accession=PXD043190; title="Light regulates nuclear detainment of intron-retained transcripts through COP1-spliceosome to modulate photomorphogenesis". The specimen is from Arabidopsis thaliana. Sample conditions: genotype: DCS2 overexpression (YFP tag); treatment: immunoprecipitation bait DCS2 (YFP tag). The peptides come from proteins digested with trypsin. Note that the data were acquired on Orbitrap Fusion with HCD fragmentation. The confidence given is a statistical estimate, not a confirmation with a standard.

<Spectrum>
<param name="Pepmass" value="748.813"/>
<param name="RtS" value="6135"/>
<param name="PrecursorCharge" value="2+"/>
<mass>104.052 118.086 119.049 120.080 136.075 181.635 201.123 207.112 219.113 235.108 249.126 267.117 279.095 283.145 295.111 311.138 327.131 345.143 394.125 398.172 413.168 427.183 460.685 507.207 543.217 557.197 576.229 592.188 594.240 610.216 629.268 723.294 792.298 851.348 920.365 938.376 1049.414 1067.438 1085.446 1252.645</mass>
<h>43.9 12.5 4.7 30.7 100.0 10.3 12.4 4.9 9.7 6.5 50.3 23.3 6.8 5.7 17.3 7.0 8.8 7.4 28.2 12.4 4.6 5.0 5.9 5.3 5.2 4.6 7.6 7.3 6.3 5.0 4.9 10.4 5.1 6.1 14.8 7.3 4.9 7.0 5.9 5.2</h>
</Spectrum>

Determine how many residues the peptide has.
12 residues long.

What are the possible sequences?
YDDLSEQSFYMV [very strong]

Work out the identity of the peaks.
104.052 M immonium | 118.086 y1 | 120.080 F immonium | 136.075 Y immonium | 201.123 LS internal | 207.112 SF-CO internal | 235.108 SF internal | 249.126 y2 | 267.117 YM-CO internal | 279.095 b2 | 283.145 FY-CO internal | 295.111 YM internal | 311.138 FY internal | 327.131 SEQ-H2O internal | 345.143 SEQ internal | 394.125 b3 | 398.172 SFY internal | 507.207 b4 | 576.229 b5-H2O | 594.240 b5 | 723.294 b6 | 851.348 b7 | 920.365 b8-H2O | 938.376 b8 | 1067.438 b9-H2O | 1085.446 b9